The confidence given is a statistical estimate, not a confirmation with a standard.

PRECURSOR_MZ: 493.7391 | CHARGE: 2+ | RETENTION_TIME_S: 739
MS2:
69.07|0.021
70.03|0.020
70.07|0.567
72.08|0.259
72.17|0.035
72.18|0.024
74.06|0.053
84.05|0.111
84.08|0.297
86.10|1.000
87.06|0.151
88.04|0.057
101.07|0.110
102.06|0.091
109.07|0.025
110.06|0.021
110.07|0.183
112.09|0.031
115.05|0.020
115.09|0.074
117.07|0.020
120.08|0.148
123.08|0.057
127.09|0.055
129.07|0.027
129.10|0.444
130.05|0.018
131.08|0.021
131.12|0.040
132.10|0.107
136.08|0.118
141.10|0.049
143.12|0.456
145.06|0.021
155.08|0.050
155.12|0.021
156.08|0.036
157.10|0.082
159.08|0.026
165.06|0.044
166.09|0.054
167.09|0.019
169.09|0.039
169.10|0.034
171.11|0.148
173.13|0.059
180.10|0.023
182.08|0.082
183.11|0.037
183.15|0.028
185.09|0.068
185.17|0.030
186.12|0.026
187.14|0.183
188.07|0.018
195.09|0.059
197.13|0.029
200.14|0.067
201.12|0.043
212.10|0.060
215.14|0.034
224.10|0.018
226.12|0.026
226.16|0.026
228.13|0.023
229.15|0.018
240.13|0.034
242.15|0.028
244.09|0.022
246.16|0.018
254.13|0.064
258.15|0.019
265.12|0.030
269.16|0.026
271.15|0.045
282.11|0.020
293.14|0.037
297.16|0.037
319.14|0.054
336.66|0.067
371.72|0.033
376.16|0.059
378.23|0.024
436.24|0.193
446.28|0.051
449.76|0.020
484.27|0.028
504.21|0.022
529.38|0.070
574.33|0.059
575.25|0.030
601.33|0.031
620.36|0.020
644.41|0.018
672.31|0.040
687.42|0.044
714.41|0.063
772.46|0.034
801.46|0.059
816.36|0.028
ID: GLSGPAQGHY (prob. 0.99)
Mods: none
Matched intensity: 42%
Bonds covered: 8 of 9
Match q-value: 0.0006
From protein: Vitamin B12-dependent ribonucleotide reductase (nrdJ, A0A0K2GCN6)
Residues: 150-159
Taxon: Nitrospira moscoviensis
Order taken from the database: G1-L2
Peak identities: 182.08 y1+, 319.14 y2+, 376.16 y3+, 504.21 y4+, 575.25 y5+, 672.31 y6+, 336.66 y6++, 816.36 y8+, 171.11 b2+, 258.15 b3+, 240.13 b3-H2O+, 297.16 b4-H2O+, 143.12 a2+, 226.12 internal GPA, 70.07 immonium P, 84.05 immonium Q-NH3, 86.10 immonium L/I, 101.07 immonium Q, 110.07 immonium H, 136.08 immonium Y

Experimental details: Material from Nitrospira moscoviensis was analysed. Recorded for this sample: strain: M-1; genome: NZ_CP011801.1; material: cells; medium: NOB mineral salts medium with nitrite; setting: membrane bioreactor, steady state; extract: membrane protein fraction (DDM solubilised). The protease used was chymotrypsin. MS instrument: Q Exactive.